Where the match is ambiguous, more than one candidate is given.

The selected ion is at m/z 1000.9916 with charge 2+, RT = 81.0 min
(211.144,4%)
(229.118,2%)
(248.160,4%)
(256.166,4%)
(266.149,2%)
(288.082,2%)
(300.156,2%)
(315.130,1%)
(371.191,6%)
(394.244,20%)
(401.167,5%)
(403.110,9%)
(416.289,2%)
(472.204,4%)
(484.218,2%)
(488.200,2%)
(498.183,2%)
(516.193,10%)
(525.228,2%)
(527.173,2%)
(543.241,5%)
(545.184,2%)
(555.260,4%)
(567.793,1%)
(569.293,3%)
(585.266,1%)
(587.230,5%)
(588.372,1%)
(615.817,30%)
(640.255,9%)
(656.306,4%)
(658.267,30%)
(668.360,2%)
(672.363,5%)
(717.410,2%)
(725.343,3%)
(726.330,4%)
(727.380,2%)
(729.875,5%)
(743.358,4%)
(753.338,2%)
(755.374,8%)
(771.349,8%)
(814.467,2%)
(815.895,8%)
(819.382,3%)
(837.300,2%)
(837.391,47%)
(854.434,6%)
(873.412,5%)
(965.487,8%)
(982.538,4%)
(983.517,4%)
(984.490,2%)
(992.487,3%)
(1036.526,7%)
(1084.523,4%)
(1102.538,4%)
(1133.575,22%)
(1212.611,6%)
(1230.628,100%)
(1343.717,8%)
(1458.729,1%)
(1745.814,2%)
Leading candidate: AAIDGDDLPPAKPGQC[+57.0215]FTK
Probability correct: 0.99
Molecular formula: C87H137N23O29S | Theoretical neutral mass: 1999.9673 Da | Precursor mass error: +0.7 ppm | Bond coverage: 11 of 18 | Measured neutral mass: 1999.969 Da | Residues whose order the peaks leave open: A1-I3, G5-D6, P13-Q15, C16-F17, T18-K19
Marked peaks: 211.144 = internal-LP | 229.118 = internal-ID | 248.160 = y2 | 256.166 = b3 | 266.149 = internal-PPA | 288.082 = internal-DGD | 300.156 = internal-AID | 371.191 = b4 | 394.244 = internal-PPAK | 401.167 = internal-IDGD | 403.110 = internal-DGDD | 525.228 = b6-18 | 543.241 = b6 | 555.260 = y4 | 615.817 = y11^2 | 640.255 = b7-18 | 658.267 = b7 | 672.363 = y12^2 | 729.875 = y13^2 | 743.358 = a8 | 753.338 = b8-18 | 771.349 = b8 | 815.895 = y15^2 | 819.382 = y7-18 | 837.391 = y7 | 873.412 = y16^2 | 965.487 = y8 | 992.487 = parent-17^2 | 1036.526 = y9 | 1133.575 = y10 | 1212.611 = y11-18 | 1230.628 = y11 | 1343.717 = y12 | 1458.729 = y13 | 1745.814 = y16

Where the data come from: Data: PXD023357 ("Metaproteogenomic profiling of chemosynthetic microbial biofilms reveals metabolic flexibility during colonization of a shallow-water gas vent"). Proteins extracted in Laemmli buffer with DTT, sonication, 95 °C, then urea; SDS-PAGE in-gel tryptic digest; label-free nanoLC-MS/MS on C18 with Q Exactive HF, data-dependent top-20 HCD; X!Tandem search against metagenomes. Sample details: organism: microbial mat metagenome (Epsilon- and Gammaproteobacteria); material: filamentous microbial biofilm; setting: shallow-water marine gas vent, about 3 m depth; extract: total protein, Laemmli buffer and urea, in-gel trypsin digest; method: label-free nanoLC-MS/MS, C18, Q Exactive HF, data-dependent acquisition. Proteolytic enzyme: trypsin.